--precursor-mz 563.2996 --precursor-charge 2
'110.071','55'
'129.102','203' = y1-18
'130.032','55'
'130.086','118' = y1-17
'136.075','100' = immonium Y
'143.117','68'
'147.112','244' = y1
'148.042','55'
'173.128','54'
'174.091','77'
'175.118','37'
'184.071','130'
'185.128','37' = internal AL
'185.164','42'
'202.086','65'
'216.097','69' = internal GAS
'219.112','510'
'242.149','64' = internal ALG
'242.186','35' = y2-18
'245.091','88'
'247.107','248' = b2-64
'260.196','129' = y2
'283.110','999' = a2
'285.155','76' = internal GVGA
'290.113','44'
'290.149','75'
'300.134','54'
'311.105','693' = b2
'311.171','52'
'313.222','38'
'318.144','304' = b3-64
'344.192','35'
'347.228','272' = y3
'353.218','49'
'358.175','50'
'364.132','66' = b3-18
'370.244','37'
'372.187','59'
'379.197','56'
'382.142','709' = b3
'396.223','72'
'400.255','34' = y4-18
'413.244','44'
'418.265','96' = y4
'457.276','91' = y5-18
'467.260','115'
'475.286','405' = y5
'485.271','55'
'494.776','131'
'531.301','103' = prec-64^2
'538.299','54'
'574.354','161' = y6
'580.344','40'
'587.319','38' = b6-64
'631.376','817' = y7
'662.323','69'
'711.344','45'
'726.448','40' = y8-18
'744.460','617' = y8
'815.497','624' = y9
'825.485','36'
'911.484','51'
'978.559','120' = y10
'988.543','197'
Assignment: M[Oxidation]YALGVGASIK - high
Formula: C50H84N12O15S
Calculated monoisotopic mass: 1124.5900 Da
Precursor error: -4.7 ppm
Matched intensity: 74%
Source protein: Peroxisomal multifunctional enzyme type 2 (HSD17B4, P51659)
Position in protein: 346-356
Species: Homo sapiens
Neutral mass: 1124.585 Da

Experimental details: The sample is from Homo sapiens. Fragment ions were generated by HCD.